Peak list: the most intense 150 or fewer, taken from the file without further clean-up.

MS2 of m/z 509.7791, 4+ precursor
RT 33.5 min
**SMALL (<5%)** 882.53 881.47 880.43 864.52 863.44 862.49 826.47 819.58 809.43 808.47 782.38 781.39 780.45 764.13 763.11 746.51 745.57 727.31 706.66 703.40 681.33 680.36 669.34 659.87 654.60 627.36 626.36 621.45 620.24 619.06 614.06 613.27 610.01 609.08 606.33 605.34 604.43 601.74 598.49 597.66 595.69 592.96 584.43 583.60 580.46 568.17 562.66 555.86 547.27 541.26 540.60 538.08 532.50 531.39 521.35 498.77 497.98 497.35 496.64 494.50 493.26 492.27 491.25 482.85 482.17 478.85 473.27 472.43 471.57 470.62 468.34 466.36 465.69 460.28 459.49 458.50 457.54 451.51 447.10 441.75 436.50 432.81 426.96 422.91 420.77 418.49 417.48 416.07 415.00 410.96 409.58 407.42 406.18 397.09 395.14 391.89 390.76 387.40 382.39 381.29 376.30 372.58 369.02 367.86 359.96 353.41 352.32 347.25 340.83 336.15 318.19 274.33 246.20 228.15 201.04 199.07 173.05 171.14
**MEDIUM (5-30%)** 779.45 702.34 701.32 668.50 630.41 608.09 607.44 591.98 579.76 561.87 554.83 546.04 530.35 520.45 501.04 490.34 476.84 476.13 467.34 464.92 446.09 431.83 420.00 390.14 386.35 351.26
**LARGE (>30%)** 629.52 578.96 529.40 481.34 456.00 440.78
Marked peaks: y(6) 701.32, y(8)^2 464.92, y(9)^2 529.40, y(10)^2 578.96, y(10)^3 386.35, y(11)^2 629.52, y(11)^3 420.00, b(3) 336.15, b(7) 779.45, b(8) 880.43, b(8)^2 440.78, b(9)^2 490.34, b(10)^2 554.83, b(12)^2 668.50, b(12)^3 446.09, b(14)^2 745.57, y(9)-H2O^2 520.45, b(8)-H2O 862.49, b(9)-H2O^2 481.34, b(7)^2 or b(4)-NH3 390.14, y(6) 13C 702.34, b(7) 13C 780.45, b(8)-H2O 13C 863.44, b(8) 13C 881.47
Top candidate: VVHASDK(ac)TVEVKPGMK(ac)AR, probability 0.90
Calculated mass: 2035.0884 Da
Cleavages seen: 7 of 17
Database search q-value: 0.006
Taxon: Homo sapiens
Measured neutral mass: 2035.087 Da

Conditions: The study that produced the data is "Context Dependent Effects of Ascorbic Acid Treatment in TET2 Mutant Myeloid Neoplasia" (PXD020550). The sample originates from Homo sapiens. The protease used was trypsin. Spectra were recorded on LTQ Orbitrap Elite using CID fragmentation. Fragment tolerance: 0.5 m/z.